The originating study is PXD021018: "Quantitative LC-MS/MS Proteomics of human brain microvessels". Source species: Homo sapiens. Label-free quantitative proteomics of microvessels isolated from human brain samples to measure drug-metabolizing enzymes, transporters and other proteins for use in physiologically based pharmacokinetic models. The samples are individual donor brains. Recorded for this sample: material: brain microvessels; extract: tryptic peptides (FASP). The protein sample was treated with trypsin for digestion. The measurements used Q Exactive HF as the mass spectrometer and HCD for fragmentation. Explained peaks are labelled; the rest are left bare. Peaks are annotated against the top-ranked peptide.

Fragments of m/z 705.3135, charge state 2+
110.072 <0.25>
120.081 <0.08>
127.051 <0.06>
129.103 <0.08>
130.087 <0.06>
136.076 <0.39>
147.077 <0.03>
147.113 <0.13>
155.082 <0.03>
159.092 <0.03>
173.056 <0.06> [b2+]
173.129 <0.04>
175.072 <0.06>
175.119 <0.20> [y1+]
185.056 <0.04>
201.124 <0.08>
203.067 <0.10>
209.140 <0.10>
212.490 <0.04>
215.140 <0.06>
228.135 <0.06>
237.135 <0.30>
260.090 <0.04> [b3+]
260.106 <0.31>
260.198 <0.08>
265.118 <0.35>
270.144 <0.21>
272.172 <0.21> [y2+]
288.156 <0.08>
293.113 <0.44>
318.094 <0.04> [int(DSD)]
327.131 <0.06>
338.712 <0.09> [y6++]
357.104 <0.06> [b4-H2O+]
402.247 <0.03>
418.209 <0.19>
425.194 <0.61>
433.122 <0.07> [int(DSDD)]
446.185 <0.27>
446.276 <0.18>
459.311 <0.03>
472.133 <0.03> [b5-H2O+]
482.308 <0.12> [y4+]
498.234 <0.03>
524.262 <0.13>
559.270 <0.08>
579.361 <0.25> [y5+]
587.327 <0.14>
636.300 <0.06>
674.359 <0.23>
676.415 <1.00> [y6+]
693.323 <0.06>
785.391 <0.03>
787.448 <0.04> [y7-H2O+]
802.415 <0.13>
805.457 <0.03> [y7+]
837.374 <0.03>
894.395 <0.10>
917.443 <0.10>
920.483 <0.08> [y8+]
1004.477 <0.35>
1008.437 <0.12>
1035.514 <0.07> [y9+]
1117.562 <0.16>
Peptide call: GDSDDDEPPPLPR [very high, 99%]
Formula: C58H88N16O25
Calculated monoisotopic mass: 1408.6107 Da
Explained intensity: 27%
Protein match: Membrane-associated progesterone receptor component 1 (PGRMC1, O00264)
Taxon: Homo sapiens
Cleavage: one end was not made by the enzyme
Order taken from the database: G1-D2, P10-L11